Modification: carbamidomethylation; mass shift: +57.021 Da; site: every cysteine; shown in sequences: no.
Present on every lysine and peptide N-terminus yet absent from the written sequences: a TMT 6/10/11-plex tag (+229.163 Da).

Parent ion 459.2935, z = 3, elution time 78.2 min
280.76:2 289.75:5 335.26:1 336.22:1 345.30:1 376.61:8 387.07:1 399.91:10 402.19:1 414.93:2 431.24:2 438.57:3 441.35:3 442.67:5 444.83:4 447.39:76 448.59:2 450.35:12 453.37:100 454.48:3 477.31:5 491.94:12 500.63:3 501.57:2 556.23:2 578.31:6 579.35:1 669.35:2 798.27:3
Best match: LVNLETTK
Reliability: 90%
Explained intensity: 57%
Bond coverage: 3 of 7
From protein: Protein disulfide-isomerase A2 (PDIA2, Q13087)
Organism: Homo sapiens
Neutral mass: 1374.859 Da
Peak identities: 453.37: parent-H2O(3+), 491.94: b7-H2O(2+), 450.35: b6(2+), 399.91: b5(2+), 578.31: y3, 289.75: y3(2+), 477.31: y2, 798.27: b5, 441.35: b6-H2O(2+), 669.35: b4, 579.35: y3 isotope

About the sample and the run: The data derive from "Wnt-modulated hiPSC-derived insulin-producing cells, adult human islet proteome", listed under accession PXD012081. Sample source (organism): Homo sapiens. Sample details: run type: fraction series; material: hiPSC-derived pancreatic endocrine cells and adult pancreatic islets (mixed in TMT pool); extract: basic pH reversed-phase peptide fraction. The proteins were cleaved with trypsin. Setup: Orbitrap Fusion, CID. Expect fragment mass errors of up to 0.5 m/z.